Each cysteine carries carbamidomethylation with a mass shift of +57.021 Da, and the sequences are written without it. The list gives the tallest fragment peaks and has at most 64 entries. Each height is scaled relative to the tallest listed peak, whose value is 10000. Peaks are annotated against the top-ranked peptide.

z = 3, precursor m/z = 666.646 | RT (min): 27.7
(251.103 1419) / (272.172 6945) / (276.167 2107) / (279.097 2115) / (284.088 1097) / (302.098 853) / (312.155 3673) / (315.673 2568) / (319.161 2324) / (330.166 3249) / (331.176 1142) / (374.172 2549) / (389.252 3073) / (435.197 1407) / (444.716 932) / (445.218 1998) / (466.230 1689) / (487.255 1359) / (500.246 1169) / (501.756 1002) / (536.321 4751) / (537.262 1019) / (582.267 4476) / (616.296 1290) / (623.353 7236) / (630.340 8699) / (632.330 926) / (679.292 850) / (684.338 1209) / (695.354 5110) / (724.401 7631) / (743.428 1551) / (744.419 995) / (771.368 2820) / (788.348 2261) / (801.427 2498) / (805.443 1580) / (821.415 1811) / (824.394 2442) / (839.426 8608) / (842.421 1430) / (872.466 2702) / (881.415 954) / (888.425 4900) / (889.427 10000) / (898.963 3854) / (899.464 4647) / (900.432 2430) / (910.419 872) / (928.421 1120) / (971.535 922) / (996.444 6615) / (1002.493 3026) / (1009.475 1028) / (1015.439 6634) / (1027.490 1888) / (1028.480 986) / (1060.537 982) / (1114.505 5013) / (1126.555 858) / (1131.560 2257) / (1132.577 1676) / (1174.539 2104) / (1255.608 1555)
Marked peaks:
y(2)	276.167
int(EGD-18)	284.088
int(EGD)	302.098
int(PEF)	374.172
y(3)	389.252
b(4)	435.197
int(PEFI)	487.255
y(4)	536.321
b(5)	582.267
int(PEFIE)	616.296
y(5)	623.353
b(12)-18^2	679.292
b(6)	695.354
y(6)	724.401
y(7)-18	821.415
b(7)	824.394
y(7)	839.426
b(8)	881.415
b(9)	996.444
y(8)	1002.493
y(10)	1174.539
Top candidate: AHPEFIEGDYDTSFLTR 0.99
Modified residues: none
Calculated monoisotopic mass: 1996.9167 Da
Intensity explained: 39%
Bond coverage: 12 of 16
Cleavage: one end was not made by the enzyme

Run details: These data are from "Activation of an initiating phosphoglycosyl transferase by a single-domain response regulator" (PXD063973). Source species: Myxococcus xanthus DK 1622. Experimental condition: strain: DK1622 background; material: cells. Digestion of the proteins employed trypsin. Fragmentation by HCD; spectra measured on Orbitrap Exploris 480.